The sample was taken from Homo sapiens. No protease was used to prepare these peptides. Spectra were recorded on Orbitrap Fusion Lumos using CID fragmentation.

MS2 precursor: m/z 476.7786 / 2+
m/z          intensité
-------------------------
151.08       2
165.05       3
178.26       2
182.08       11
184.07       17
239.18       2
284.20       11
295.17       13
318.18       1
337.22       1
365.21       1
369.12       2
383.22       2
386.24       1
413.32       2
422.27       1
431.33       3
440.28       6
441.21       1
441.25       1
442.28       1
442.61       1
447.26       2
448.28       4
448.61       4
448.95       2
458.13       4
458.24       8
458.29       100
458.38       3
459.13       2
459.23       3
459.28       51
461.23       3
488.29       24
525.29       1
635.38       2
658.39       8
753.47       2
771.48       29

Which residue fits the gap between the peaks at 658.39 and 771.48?
gap=113.09; residue=leucine or isoleucine (L/I); residue mass=113.08

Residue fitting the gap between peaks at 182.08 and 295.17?
That is a gap of 113.09, so it matches leucine or isoleucine (L/I) (residue mass 113.08).

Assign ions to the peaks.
[(182.08, "y1"), (295.17, "y2"), (635.38, "y6"), (318.18, "b3"), (488.29, "b5"), (658.39, "b7"), (771.48, "b8"), (447.26, "y4-18"), (753.47, "b8-18"), (284.20, "internal-LGL")]

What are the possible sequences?
FVAGLGLLY
Chance of being right: 0.85
Could also be: FIGLGLGLY, probability 0.10
Another sequence also explains some of the peaks.

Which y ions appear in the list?
y1, y2 and y6.

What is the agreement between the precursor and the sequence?
Calculation gives m/z 476.7788, hence an error of -0.3 ppm.